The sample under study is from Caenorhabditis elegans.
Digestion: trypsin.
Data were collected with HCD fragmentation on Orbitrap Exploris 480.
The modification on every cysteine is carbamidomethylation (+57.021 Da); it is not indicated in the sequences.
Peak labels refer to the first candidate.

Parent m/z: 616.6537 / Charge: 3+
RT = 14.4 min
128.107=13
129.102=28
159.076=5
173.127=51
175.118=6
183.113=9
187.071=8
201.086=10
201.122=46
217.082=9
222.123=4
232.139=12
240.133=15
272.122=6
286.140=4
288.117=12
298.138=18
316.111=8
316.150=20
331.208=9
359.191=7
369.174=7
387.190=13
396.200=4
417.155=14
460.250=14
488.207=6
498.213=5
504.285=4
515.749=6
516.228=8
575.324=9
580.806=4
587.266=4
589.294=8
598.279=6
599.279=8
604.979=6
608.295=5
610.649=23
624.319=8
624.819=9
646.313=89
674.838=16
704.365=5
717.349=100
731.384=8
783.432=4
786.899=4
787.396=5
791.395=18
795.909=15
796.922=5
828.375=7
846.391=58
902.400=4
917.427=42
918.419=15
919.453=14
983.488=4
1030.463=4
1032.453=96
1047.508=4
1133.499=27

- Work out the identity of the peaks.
  129.102 -> y1-H2O; 240.133 -> b2-H2O; 359.191 -> a3; 369.174 -> b3-H2O; 387.190 -> b3; 396.200 -> y7^2; 504.285 -> y4; 515.749 -> y9-NH3^2; 575.324 -> y5; 580.806 -> y10^2; 610.649 -> prec-H2O^3; 624.319 -> y11^2; 624.819 -> y11^2 isotope; 674.838 -> y12^2; 704.365 -> y6; 731.384 -> y13^2; 783.432 -> b7-H2O; 786.899 -> y14-H2O^2; 787.396 -> y14-NH3^2; 791.395 -> y7; 795.909 -> y14^2; 919.453 -> y8; 1047.508 -> y9

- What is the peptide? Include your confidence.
  EKELTSLQQSEASNRK [almost certain]

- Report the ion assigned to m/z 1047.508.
  The peak at m/z 1047.508 belongs to y9, i.e. the last 9 residues (QQSEASNRK), charge 1+.

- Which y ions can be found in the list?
  y4, y5, y6, y7, y8, y9, y10, y11, y12, y13 and y14.